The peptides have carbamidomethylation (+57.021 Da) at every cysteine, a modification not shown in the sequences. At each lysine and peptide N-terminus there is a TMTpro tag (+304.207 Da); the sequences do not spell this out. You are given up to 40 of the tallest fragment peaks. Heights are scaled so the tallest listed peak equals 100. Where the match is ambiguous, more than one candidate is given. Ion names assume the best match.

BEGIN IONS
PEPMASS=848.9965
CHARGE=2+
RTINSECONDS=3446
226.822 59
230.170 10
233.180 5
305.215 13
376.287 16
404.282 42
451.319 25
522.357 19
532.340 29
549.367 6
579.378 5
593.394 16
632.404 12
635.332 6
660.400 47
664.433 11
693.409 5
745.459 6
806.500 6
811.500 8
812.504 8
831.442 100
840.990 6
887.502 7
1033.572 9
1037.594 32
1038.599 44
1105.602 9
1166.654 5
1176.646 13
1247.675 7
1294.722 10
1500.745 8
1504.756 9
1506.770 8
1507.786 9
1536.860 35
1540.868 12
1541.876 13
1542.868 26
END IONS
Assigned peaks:
* 305.215 = intact tag
* 376.287 = a1
* 404.282 = b1
* 451.319 = y1
* 522.357 = y2
* 532.340 = b2
* 593.394 = y3
* 632.404 = a3
* 660.400 = b3
* 664.433 = y4
* 811.500 = y5
* 812.504 = y5 M+1
* 1033.572 = b6
* 1037.594 = y7
Call: VQQPEFAAAK
Assignment confidence: 0.99
Modified residues: only the fixed ones | Calculated mass: 1695.9805 Da | Error: -1.2 ppm | Backbone bonds with an ion: 8 of 9 | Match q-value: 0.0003 | Precursor neutral mass: 1695.978 Da | Order taken from the database: P4-E5

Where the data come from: Proteolytic enzyme: trypsin. Analysis was carried out on Orbitrap Fusion Lumos.